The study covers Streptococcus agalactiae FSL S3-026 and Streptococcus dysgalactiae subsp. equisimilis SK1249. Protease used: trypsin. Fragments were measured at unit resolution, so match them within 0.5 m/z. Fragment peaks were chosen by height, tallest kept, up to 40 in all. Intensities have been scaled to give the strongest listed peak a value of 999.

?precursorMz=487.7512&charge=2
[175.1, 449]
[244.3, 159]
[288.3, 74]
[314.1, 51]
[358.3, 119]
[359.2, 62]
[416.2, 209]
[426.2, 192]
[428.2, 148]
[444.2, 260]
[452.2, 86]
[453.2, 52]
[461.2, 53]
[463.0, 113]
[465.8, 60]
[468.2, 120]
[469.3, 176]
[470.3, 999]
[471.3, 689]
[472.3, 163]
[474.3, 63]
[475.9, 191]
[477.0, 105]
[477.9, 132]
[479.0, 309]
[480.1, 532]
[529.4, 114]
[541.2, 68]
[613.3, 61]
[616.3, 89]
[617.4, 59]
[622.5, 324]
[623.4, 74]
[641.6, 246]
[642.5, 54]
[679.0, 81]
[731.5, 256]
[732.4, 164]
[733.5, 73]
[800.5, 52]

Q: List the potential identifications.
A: DQDSIQLR - 0.99

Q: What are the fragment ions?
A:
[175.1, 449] y1+
[244.3, 159] b2+
[288.3, 74] y2+
[314.1, 51] ?
[358.3, 119] ?
[359.2, 62] ?
[416.2, 209] y3+
[426.2, 192] ?
[428.2, 148] b4-H2O+
[444.2, 260] ?
[452.2, 86] ?
[453.2, 52] ?
[461.2, 53] ?
[463.0, 113] ?
[465.8, 60] ?
[468.2, 120] ?
[469.3, 176] ?
[470.3, 999] ?
[471.3, 689] ?
[472.3, 163] ?
[474.3, 63] ?
[475.9, 191] ?
[477.0, 105] ?
[477.9, 132] ?
[479.0, 309] precursor-H2O++
[480.1, 532] ?
[529.4, 114] y4+
[541.2, 68] b5-H2O+
[613.3, 61] ?
[616.3, 89] y5+
[617.4, 59] ?
[622.5, 324] ?
[623.4, 74] ?
[641.6, 246] ?
[642.5, 54] ?
[679.0, 81] ?
[731.5, 256] y6+
[732.4, 164] ?
[733.5, 73] ?
[800.5, 52] b7+

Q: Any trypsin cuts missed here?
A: Zero.